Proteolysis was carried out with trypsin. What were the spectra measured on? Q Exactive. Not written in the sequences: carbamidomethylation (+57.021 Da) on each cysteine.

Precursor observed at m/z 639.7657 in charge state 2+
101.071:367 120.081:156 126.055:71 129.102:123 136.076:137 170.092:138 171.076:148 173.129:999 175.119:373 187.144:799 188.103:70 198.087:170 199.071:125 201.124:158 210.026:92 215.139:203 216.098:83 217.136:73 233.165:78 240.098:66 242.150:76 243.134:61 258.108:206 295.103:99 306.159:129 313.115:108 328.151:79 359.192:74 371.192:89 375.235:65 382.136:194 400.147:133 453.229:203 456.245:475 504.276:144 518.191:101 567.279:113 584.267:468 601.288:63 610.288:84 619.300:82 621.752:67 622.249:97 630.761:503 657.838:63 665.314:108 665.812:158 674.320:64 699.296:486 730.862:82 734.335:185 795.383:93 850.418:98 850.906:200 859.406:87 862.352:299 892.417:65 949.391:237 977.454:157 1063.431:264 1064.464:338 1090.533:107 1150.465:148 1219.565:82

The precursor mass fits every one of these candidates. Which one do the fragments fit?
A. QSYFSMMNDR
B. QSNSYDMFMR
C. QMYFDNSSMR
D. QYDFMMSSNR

B
b and y ions that find a matching peak: 4 for A, 10 for B, 3 for C and 2 for D.

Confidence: confident
Fragment matches: a1+ = 101.071, immonium F = 120.081, immonium Y = 136.076, y1+ = 175.119, a2+ = 188.103, b2-H2O+ = 198.087, b2-NH3+ = 199.071, b2+ = 216.098, y2+ = 306.159, b3-NH3+ = 313.115, b4-NH3+ = 400.147, y3+ = 453.229, y4+ = 584.267, parent-H2O++ = 630.761, y5+ = 699.296, y6+ = 862.352, y7+ = 949.391, y8+ = 1063.431, y9+ = 1150.465